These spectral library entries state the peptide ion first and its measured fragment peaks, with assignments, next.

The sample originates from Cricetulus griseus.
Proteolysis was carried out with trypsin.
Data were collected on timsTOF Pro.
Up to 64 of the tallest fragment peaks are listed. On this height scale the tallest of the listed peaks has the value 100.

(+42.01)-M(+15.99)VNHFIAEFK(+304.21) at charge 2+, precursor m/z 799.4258
110.072 70 imm. H
114.055 6
120.079 13 imm. F
136.077 20
141.101 7
155.082 16
162.059 25 a(1)
167.083 3
169.100 5
173.144 3
183.130 4
190.056 7 b(1)
207.089 4
224.116 2
253.240 90
255.250 66
259.264 100
261.147 4
261.270 56
265.284 53
313.225 4
317.169 4
331.139 4
369.205 2
373.198 2
399.168 4
451.320 8 y(1)
496.248 2
512.232 5
513.299 8
514.239 3
540.223 15 b(4)
574.384 6
598.384 12 y(2)
619.364 3
633.382 4
637.398 2
642.266 5
659.299 3 a(5)
675.378 2
678.341 4
687.290 21 b(5)
687.470 9
704.462 15
727.428 10 y(3)
746.414 2
749.398 3
765.378 2
790.407 2
803.529 2
850.534 3
860.453 6
871.411 4 b(7)
911.550 19 y(5)
972.535 5
973.538 8
1000.471 2
1045.491 3
1052.593 6
1058.620 11 y(6)
1275.674 5
1293.727 3
1580.814 9
1598.802 21
Estimated confidence: 99%

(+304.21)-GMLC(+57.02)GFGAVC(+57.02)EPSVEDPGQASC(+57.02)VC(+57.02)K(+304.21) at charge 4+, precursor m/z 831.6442
110.074 10
116.019 6
117.103 6
120.082 72 imm. F
136.071 13
155.083 7
158.097 10
161.040 6
167.083 10
169.096 9
171.078 6
173.141 5
175.115 6
177.103 10
185.094 19
187.103 9
210.090 5
218.060 5
253.242 67
255.250 89
259.264 85
261.269 89
265.284 100
281.143 8
290.076 4
313.095 17
317.216 16
343.212 6
412.210 5
425.107 6
441.204 4
451.319 9 y(1)
479.246 4 y(5)²⁺
485.738 9
493.276 11 b(2)
528.226 14 PSVED internal
566.277 7
601.232 6
606.360 20 b(3)
611.351 42 y(2)
614.376 5
656.328 5
657.278 7
700.304 5
710.415 16 y(3)
732.412 7
738.397 6 a(4)
766.394 12 b(4)
823.407 39 b(5)
833.459 10
870.445 9 y(4)
957.478 8 y(5)
1027.504 29 b(7)
1098.535 21 b(8)
1184.710 6
1293.622 9 y(9)-NH3
1310.660 16 y(9)
1395.835 5
1396.838 7
1619.771 6
1661.886 84
1837.901 9 y(14)
1967.096 4
2657.158 5
Estimated confidence: 99%